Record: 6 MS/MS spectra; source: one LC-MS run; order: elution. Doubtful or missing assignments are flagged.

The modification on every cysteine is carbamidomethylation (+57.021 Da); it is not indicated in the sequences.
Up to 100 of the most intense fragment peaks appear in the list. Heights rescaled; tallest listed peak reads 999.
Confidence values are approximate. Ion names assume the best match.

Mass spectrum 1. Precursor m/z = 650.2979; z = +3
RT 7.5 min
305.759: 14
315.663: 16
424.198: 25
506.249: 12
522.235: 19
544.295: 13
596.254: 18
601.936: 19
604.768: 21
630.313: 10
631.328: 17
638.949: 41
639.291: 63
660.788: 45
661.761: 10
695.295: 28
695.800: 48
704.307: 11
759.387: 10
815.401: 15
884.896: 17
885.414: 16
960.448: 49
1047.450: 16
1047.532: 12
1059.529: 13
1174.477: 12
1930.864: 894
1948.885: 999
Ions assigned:
315.66 → y6^2
596.25 → b13^2
630.31 → y6
695.30 → b15-17^2
695.80 → b15-17^2+i
815.40 → y8
1047.45 → b11
1174.48 → b13-17
Top candidate: QSLGHGQ[Deamidated]HGSGSGQSPSPSR (40%); else Q[Deamidated]SLGHGQHGSGSGQSPSPSR (10%)
The doubt is over which residue is modified.

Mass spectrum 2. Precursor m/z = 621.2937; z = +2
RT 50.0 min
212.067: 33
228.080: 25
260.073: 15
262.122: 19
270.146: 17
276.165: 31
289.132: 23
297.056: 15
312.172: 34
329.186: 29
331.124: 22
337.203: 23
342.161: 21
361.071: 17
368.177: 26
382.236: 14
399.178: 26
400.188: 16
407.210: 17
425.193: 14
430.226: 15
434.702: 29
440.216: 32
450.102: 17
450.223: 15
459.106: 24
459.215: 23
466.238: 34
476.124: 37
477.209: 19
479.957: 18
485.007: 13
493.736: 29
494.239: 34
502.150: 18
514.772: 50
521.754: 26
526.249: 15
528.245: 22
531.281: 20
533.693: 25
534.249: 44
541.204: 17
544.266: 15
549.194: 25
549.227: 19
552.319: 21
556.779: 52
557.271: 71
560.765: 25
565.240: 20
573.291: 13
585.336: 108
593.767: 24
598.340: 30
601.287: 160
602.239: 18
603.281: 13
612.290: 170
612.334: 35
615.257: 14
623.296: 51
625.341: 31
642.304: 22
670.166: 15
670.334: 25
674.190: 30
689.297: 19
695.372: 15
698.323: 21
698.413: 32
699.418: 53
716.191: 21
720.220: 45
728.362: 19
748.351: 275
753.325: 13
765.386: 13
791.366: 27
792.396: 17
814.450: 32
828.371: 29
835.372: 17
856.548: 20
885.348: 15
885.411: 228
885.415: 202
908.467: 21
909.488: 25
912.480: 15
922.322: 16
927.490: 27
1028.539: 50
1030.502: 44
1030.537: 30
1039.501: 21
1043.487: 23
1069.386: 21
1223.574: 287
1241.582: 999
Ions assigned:
276.17 → y2
407.21 → y3
434.70 → y7-17^2
466.24 → a5
494.24 → b5
526.25 → y4-18
534.25 → b10^2
544.27 → y4
556.78 → y10^2
601.29 → y5
612.29 → parent-18^2
623.30 → b6-18
670.33 → a7
698.32 → b7
748.35 → y6
835.37 → b8
885.42 → y7
1241.58 → parent
Top candidate: EAGVHFGHMTR (99%)
Mods: none
Precursor error: -3.4 ppm
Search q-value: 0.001
Source protein: Small ribosomal subunit protein uS2 (rpsB, A5FJG9)

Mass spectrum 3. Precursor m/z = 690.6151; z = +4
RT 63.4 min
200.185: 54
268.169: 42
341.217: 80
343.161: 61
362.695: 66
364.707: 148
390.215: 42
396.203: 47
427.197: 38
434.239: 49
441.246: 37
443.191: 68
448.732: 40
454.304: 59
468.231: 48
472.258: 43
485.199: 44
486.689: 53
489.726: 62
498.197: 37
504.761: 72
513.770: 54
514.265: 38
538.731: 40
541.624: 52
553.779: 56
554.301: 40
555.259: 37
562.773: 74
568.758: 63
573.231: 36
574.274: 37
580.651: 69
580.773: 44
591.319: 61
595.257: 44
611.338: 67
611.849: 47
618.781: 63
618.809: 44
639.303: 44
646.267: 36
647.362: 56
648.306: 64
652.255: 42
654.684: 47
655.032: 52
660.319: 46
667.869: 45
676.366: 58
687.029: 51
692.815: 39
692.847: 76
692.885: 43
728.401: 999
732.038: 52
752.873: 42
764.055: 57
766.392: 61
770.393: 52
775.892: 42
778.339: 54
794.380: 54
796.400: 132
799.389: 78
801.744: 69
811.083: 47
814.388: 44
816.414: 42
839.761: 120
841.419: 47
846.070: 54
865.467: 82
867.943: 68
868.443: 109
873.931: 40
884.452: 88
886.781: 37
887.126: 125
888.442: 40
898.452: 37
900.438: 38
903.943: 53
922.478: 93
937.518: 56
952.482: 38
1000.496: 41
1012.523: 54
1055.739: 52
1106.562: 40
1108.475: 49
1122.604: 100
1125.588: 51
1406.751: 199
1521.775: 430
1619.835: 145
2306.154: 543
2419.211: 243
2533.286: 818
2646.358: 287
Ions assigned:
341.22 → b3
343.16 → internal NLD
364.71 → y8^2
390.22 → y4
454.30 → b4
611.34 → y13^2
654.68 → y21^3
728.40 → y8
752.87 → y17-17^2
865.47 → y9
867.94 → y19^2
868.44 → y19^2+i
922.48 → y10
1122.60 → y12
1406.75 → y16
1521.78 → y17
1619.84 → b16-18
2306.15 → y24
2419.21 → y25
2533.29 → y26
2646.36 → y27
Top candidate: ILNLDNDKVNVN[Deamidated]GGAVSLGHPLGASGAR (90%)
Mods: deamidation on N12
Precursor error: -1.8 ppm
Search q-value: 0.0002
Source protein: acetyl-CoA C-acetyltransferase (SAMN05444388_102140, A0A1M5IL64)

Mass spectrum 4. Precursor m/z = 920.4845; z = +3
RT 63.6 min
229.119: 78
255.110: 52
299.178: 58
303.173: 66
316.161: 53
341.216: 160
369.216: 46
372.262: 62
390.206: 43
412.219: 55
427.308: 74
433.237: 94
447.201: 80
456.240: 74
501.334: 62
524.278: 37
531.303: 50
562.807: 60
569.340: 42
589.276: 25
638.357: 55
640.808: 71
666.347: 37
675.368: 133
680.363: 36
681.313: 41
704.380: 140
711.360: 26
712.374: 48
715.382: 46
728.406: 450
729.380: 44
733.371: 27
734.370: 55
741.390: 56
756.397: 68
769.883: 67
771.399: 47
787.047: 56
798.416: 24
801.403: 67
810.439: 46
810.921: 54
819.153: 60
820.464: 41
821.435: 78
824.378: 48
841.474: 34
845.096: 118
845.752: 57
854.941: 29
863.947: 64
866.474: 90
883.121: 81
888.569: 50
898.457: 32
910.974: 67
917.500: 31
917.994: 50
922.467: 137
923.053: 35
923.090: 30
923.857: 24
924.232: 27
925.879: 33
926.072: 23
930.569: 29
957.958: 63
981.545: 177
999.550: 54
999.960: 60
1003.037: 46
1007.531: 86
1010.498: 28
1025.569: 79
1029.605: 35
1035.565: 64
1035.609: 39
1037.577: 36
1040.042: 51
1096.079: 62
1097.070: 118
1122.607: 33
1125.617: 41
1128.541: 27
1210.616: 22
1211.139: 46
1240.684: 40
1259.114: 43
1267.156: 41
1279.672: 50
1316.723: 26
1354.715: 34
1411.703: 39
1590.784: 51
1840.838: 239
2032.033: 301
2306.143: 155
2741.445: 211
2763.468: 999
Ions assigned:
303.17 → y3
341.22 → b3
390.21 → y4
433.24 → y9^2
569.34 → b5
666.35 → b6-17
675.37 → y15^2
728.41 → y8
734.37 → b14^2
769.88 → b15^2
810.44 → b16-18^2
810.92 → y18^2
845.10 → y26^3
910.97 → b18-17^2
917.50 → y20^2
917.99 → y20^2+i
922.47 → y10
981.55 → y21^2
1007.53 → b20-18^2
1025.57 → b9
1035.57 → y11
1096.08 → y23^2
1122.61 → y12
1267.16 → y26^2
2032.03 → b20
2306.14 → y24
Top candidate: ILNLDNDKVNVN[Deamidated]GGAVSLGHPLGASGAR (65%); else ILNLDNDKVN[Deamidated]VNGGAVSLGHPLGASGAR (20%)
The doubt is over which residue is modified.
Source protein: acetyl-CoA C-acetyltransferase (SAMN05444388_102140, A0A1M5IL64)

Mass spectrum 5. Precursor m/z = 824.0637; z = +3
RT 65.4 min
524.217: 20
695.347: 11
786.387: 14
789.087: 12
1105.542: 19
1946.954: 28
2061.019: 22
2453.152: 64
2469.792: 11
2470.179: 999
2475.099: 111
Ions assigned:
524.22 → b5
695.35 → y13^2
1105.54 → y11
1946.95 → y18
2061.02 → y19
2470.18 → parent
Top candidate: NTGHNPVDFVFHGGSGSTLEEIR (60%)

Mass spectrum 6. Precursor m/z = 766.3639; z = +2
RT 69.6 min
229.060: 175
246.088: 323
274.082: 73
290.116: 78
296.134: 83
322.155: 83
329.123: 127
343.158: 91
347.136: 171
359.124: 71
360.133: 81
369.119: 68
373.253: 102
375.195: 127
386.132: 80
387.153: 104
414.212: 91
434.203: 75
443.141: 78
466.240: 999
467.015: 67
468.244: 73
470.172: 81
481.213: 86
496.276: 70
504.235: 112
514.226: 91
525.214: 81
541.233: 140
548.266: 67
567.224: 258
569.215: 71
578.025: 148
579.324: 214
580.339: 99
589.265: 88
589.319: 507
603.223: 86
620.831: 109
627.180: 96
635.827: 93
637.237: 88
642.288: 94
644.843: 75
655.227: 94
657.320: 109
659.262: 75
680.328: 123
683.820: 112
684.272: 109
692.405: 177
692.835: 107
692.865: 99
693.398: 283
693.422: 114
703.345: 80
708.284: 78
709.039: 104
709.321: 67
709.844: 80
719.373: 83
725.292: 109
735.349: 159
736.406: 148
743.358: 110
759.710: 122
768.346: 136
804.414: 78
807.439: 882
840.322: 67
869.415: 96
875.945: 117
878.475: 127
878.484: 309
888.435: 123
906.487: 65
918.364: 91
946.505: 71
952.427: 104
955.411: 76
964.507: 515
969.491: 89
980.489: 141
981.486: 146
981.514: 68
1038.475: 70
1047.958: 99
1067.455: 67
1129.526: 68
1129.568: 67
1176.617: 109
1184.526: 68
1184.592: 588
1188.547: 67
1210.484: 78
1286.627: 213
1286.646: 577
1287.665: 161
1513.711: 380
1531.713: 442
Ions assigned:
229.06 → b2-17
246.09 → b2
290.12 → internal MTG
329.12 → b3-18
347.14 → b3
466.24 → y4
567.22 → b5
579.32 → y5
637.24 → b6-17
692.41 → y6
725.29 → b7
807.44 → y7
840.32 → b8
878.48 → y8
1286.65 → y12
1531.71 → parent
Top candidate: NMTGYSAN[Deamidated]LISGFR (99%)
Mods: deamidation on N8
Precursor error: -0.3 ppm
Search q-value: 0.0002
Source protein: SusC-like TonB-dependent receptor (Fjoh_0403, A5FMY7)

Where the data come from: Derived from Flavobacterium johnsoniae. The sample: medium: CYE medium. Proteins were digested with trypsin. Data were collected on timsTOF Pro.